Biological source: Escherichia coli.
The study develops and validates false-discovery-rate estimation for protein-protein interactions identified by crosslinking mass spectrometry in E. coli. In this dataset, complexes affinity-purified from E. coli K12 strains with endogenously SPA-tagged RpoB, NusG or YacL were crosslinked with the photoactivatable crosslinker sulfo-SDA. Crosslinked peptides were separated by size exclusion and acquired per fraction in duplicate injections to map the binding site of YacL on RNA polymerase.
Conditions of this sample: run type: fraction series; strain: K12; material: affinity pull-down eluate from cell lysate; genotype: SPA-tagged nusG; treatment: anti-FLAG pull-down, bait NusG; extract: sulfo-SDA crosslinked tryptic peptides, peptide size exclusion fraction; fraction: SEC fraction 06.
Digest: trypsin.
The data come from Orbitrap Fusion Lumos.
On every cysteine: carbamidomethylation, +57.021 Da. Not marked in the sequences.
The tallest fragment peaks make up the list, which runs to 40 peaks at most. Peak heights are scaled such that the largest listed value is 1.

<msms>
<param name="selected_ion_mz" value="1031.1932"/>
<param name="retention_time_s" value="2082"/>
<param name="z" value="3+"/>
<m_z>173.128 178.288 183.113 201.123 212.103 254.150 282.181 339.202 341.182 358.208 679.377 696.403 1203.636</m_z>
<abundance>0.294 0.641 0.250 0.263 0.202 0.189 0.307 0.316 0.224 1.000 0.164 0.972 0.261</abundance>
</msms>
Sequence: VTVTGM[+15.9949]GM[+15.9949]VMRPITEPGVYSSGIPLQPNK
Conf.: 20%
Alternative assignments: VTVTGMGM[+15.9949]VM[+15.9949]RPITEPGVYSSGIPLQPNK (20%); VTVTGM[+15.9949]GMVM[+15.9949]RPITEPGVYSSGIPLQPNK (20%)
The fragments leave the site open.
Labelled peaks under the best match: 173.128 a2; 183.113 b2-H2O; 201.123 b2; 212.103 internal-PN; 254.150 internal-PGV; 282.181 b3-H2O; 339.202 internal-PLQ; 341.182 y3-NH3; 358.208 y3; 679.377 y6-NH3; 696.403 y6; 1203.636 y11